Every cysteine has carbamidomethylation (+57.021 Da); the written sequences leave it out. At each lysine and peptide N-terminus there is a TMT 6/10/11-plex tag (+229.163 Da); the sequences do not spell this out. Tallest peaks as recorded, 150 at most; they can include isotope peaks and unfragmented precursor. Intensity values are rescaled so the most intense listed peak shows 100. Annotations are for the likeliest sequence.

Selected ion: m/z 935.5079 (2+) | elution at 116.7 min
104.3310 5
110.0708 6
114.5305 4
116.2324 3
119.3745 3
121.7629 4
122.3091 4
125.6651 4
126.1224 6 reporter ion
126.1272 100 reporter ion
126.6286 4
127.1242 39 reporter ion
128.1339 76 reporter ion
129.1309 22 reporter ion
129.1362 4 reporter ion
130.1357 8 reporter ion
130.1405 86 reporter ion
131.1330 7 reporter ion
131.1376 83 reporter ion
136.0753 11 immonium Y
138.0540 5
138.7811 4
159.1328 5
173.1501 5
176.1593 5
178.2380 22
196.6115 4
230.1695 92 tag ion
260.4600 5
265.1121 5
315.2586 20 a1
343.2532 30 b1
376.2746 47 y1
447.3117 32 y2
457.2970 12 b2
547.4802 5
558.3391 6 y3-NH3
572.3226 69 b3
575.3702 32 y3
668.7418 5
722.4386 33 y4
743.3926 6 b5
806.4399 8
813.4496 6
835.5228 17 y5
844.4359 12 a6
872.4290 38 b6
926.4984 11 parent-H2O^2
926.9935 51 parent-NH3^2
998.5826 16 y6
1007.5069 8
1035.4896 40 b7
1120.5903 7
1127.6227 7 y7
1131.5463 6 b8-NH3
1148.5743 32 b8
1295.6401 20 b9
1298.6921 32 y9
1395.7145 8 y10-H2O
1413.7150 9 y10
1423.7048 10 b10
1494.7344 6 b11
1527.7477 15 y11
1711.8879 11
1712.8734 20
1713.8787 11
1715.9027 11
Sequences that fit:
1. LNDGNEYLFQAK [very strong, 99%]
Mods: only the fixed ones; Molecular formula: C79[13C]8H134N18[15N]2O25; Calculated mass: 1869.0038 Da; Error: -1.4 ppm; Cleavages seen: 10 of 11; From protein: Spectrin beta chain (SPTBN1, A0ABI7VQT8); Location: 2281-2292; Residues whose order the peaks leave open: G4-N5

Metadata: Source species: Felis catus. Experimental condition: material: kidney cortex. Protease used: trypsin. MS instrument: Orbitrap Fusion Lumos.